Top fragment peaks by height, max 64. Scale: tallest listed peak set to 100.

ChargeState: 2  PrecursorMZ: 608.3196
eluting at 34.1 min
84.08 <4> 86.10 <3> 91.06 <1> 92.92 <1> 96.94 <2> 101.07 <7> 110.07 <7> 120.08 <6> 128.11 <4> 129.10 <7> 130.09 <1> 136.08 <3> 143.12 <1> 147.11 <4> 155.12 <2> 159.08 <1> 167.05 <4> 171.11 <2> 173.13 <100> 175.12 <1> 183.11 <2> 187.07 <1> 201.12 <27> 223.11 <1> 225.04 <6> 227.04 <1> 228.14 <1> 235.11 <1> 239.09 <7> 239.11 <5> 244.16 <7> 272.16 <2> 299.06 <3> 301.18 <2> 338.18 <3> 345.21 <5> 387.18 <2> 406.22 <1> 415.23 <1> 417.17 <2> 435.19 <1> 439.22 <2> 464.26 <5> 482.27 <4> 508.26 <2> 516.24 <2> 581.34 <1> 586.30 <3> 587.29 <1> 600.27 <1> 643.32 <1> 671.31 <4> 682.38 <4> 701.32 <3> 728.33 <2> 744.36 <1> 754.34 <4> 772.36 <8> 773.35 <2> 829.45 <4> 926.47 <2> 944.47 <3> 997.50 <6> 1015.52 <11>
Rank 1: TVADFTVHTPK
Estimated confidence: 99%
Calculated monoisotopic mass: 1214.6295 Da; Precursor mass error: -4.0 ppm; Matched intensity: 74%; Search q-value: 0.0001; From protein: IPT/TIG domain-containing protein (NITMOv2_2480, A0A0K2GD69); Location: 284-294; Organism: Nitrospira moscoviensis; Order taken from the database: T1-V2
Assigned peaks: {"immonium K-NH3": 84.08, "immonium H": 110.07, "immonium F": 120.08, "y1-H2O+": 129.10, "y1-NH3+": 130.09, "VA-CO internal": 143.12, "y1+": 147.11, "AD-CO internal": 159.08, "VA internal": 171.11, "a2+": 173.13, "b2-H2O+": 183.11, "AD internal": 187.07, "b2+": 201.12, "HT internal": 239.11, "y2+": 244.16, "b3+": 272.16, "TVH internal": 338.18, "y3+": 345.21, "b4+": 387.18, "y7-H2O++": 406.22, "y7++": 415.23, "ADFT internal": 435.19, "TVHT internal": 439.22, "y4-H2O+": 464.26, "y4+": 482.27, "y9++": 508.26, "b5-H2O+": 516.24, "y5+": 581.34, "y6+": 682.38, "y7+": 829.45, "y8-H2O+": 926.47, "y8+": 944.47, "y9-H2O+": 997.50, "y9+": 1015.52}

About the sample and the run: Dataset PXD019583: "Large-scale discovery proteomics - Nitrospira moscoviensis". Sample organism: Nitrospira moscoviensis. Soluble proteins: bead/sonication lysis, TCA precipitation, urea, DTT/IAM, trypsin, high pH RP fractionation (8 fractions). Membranes: French press, ultracentrifugation, DDM solubilisation, LysC/trypsin/chymotrypsin digests, Oasis HLB. Nano-LC DDA on Q Exactive Plus, duplicate injections. The sample: run type: fraction series; strain: M-1; genome: NZ_CP011801.1; material: cells; medium: NOB mineral salts medium with nitrite; setting: membrane bioreactor, steady state; extract: soluble protein fraction, high pH reversed-phase fractionated; fraction: high pH fraction 4. The proteins underwent trypsin digestion.